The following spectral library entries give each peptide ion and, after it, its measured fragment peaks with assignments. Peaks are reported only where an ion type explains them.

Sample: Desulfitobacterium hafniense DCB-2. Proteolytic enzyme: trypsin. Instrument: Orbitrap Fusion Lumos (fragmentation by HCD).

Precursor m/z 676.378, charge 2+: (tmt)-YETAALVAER
(136.076, 12) [imm Y]
(158.093, 16) [y1-NH3]
(175.120, 76) [y1]
(230.171, 100) [cleaved tag]
(287.136, 9) [y2-NH3]
(358.174, 10) [y3-NH3]
(365.241, 10) [a1]
(375.201, 11) [y3]
(393.236, 16) [b1]
(522.279, 17) [b2]
(623.327, 16) [b3]
(641.361, 36) [y6-NH3]
(658.391, 9) [y6]
(694.365, 31) [b4]
(729.429, 9) [y7]
(765.402, 84) [b5]
(830.478, 27) [y8]
(878.487, 56) [b6]
(959.521, 26) [y9]
(977.557, 17) [b7]
Match confidence: high, 99%

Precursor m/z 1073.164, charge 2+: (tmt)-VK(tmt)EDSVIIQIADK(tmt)
(230.171, 100) [cleaved tag]
(301.245, 11) [a1]
(329.240, 11) [b1]
(376.277, 74) [y1]
(491.304, 16) [y2]
(558.840, 6) [b6++]
(562.342, 20) [y3]
(615.382, 10) [b7++]
(615.883, 14) [b7++ isotope]
(675.427, 11) [y4]
(686.499, 10) [b2]
(803.485, 11) [y5]
(815.542, 10) [b3]
(916.569, 10) [y6]
(930.569, 42) [b4]
(1017.602, 22) [b5]
(1088.676, 19) [a6]
(1089.678, 21) [a6 isotope]
(1116.671, 32) [b6]
(1201.760, 6) [a7]
(1202.763, 7) [a7 isotope]
(1215.755, 8) [y9]
(1216.756, 10) [y9 isotope]
(1229.755, 25) [b7]
(1230.758, 34) [b7 isotope]
(1342.840, 13) [b8]
(1343.843, 21) [b8 isotope]
(1470.899, 10) [b9]
Match confidence: high, 99%

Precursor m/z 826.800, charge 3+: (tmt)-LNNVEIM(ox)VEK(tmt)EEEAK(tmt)
(229.094, 8) [NN internal]
(230.171, 100) [cleaved tag]
(315.261, 18) [a1]
(328.163, 5) [NNV internal]
(343.256, 22) [b1]
(376.278, 18) [y1]
(447.315, 21) [y2]
(457.300, 19) [b2]
(543.348, 12) [a3]
(571.343, 36) [b3]
(576.359, 13) [y3]
(596.356, 12) [y6++]
(642.417, 20) [a4]
(670.413, 23) [b4]
(705.402, 16) [y4]
(710.412, 6) [y8++]
(771.460, 9) [a5]
(799.456, 50) [b5]
(805.468, 44) [precursor-CH4SO+++]
(834.446, 14) [y5]
(884.546, 21) [a6]
(912.541, 19) [b6]
(995.579, 11) [b7-CH4SO]
(1223.691, 5) [b9-CH4SO]
(1502.856, 6) [y9-CH4SO]
Match confidence: high, 99%